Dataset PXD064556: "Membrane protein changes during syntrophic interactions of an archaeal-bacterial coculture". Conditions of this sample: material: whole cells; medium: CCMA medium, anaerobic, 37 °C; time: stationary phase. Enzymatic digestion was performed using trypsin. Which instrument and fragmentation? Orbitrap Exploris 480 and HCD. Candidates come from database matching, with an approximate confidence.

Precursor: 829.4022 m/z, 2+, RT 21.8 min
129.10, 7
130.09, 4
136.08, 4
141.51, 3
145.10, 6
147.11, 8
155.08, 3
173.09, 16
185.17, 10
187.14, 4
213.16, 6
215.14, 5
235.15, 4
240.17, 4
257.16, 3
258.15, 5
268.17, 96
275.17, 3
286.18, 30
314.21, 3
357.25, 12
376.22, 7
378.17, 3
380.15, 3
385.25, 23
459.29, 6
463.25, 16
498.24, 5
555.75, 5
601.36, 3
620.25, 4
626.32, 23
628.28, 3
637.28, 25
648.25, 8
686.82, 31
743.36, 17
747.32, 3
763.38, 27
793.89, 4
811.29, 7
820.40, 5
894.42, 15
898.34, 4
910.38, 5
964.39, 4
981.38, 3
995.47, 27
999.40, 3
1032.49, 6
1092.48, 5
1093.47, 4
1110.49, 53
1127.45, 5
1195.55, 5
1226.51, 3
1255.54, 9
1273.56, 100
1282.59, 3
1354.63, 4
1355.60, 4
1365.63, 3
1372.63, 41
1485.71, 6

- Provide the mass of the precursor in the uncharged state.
  That works out to 1656.790 Da: (m/z − 1.00728) × 2.

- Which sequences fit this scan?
  ATIVYDTMHYSTQK [99%]

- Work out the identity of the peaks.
  129.10 → y1-H2O
130.09 → y1-NH3
136.08 → immonium Y
145.10 → a2
147.11 → y1
155.08 → b2-H2O
173.09 → b2
185.17 → int(IV-CO)
187.14 → int(TI-CO)
213.16 → int(IV)
215.14 → int(TI)
257.16 → y2-H2O
258.15 → y2-NH3
268.17 → b3-H2O
275.17 → y2
286.18 → b3
314.21 → int(TIV)
357.25 → a4
376.22 → y3
378.17 → int(VYD)
380.15 → int(YDT)
385.25 → b4
463.25 → y4
498.24 → y8²⁺
555.75 → y9²⁺
626.32 → y5
628.28 → y10-H2O²⁺
637.28 → y10²⁺
686.82 → y11²⁺
743.36 → y12²⁺
763.38 → y6
793.89 → y13²⁺
820.40 → p-H2O²⁺
894.42 → y7
995.47 → y8
1032.49 → b9
1092.48 → y9-H2O
1093.47 → y9-NH3
1110.49 → y9
1195.55 → b10
1255.54 → y10-H2O
1273.56 → y10
1282.59 → b11
1354.63 → y11-H2O
1355.60 → y11-NH3
1365.63 → b12-H2O
1372.63 → y11
1485.71 → y12

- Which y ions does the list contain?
  y1, y2, y3, y4, y5, y6, y7, y8, y9, y10, y11, y12 and y13.

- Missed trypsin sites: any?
  None present.

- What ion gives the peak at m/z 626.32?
  The peak at m/z 626.32 is the ion y5, which here means the last 5 residues (YSTQK), charge 1+.

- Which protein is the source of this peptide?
  Type A flavoprotein (MMP1134, Q6LY57, Methanococcus maripaludis), residues 260 to 273 (shared; other genes: 1).